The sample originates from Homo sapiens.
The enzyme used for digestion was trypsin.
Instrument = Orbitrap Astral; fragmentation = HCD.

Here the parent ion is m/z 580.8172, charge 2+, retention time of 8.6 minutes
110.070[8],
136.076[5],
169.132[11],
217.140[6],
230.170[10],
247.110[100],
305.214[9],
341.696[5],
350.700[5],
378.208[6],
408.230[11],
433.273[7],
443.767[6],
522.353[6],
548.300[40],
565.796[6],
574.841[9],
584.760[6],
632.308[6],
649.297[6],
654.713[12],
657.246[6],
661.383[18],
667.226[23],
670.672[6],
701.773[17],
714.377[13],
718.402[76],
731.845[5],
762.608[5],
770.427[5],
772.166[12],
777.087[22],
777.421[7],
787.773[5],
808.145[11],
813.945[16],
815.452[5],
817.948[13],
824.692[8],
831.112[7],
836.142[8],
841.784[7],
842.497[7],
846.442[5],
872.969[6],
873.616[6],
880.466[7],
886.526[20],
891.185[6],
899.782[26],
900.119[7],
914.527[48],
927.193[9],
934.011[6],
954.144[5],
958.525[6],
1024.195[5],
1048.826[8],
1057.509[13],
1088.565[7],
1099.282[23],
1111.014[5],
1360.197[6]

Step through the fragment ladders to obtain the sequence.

The precursor appears at m/z 580.8172 with charge 2+; its neutral mass is 1159.620 Da.

b series | from N-terminus | start H+ (1.007):
b1 433.273: +432.266 = Q with the terminal +304.21
b2 548.300: +115.027 = D
b3 661.383: +113.083 = L/I
b4 718.402: +57.019 = G
b5 815.452: +97.050 = P
b6 914.527: +99.075 = V
What remains between the final b ion and the whole peptide (MH+, less water)? 228.09 = a gap that could be M + P, or N + N

These steps get as far as (+304.21)-QDLGPV{228.09}, leaving the gaps open. Any L could be I.

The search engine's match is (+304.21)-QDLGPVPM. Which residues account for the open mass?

Gap 228.09 -> PM (228.093)
Whole peptide: calculated 1159.623 Da, measured 1159.620.

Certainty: 99%
Ions assigned: 247.110 y2; 718.402 b4; 914.527 b6; 548.300 b2; 886.526 a6; 661.383 b3; 305.214 intact tag; 433.273 b1; 815.452 b5